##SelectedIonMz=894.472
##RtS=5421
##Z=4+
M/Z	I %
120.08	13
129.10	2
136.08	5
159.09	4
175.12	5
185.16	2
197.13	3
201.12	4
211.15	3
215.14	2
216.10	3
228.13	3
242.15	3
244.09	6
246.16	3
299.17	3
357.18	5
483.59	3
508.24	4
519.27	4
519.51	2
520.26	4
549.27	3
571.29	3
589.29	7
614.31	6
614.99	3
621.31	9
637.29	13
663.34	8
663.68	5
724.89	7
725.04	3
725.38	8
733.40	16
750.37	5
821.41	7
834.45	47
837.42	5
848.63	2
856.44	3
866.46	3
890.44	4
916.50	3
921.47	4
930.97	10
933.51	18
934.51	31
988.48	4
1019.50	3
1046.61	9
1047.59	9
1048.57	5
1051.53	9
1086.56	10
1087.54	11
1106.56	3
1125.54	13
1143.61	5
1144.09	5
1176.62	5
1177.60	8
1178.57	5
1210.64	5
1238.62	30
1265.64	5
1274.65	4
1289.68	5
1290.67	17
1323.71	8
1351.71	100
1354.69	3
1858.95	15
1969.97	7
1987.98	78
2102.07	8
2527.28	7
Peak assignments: [(175.12, "y1"), (246.16, "y2"), (519.27, "y4"), (733.40, "y6"), (834.45, "y7"), (933.51, "y8"), (1046.61, "y9"), (1290.67, "y11"), (988.48, "b9"), (1125.54, "b10"), (1238.62, "b11"), (1351.71, "b12"), (724.89, "b13^2"), (483.59, "b13^3"), (1858.95, "b17"), (1987.98, "b18"), (663.34, "b18^3"), (1086.56, "b20^2"), (916.50, "y8-NH3"), (856.44, "b16-H2O^2"), (921.47, "b17-NH3^2"), (1969.97, "b18-H2O"), (1210.64, "a11"), (1323.71, "a12"), (201.12, "VT internal"), (216.10, "NT internal"), (508.24, "PPPSE internal"), (637.29, "PPPSEE internal"), (120.08, "F immonium")]
Peptide call: SGNTFRPEVHLLPPPSEELALN[Deamidated]ELVTLTC[Carbamidomethyl]LAR
How sure: 0.40
Also possible: another sequence or form 0.60
Neutral mass: 3573.859 Da

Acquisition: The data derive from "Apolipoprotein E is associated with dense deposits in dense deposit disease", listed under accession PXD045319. The sample under study is from Homo sapiens. The protease used was trypsin.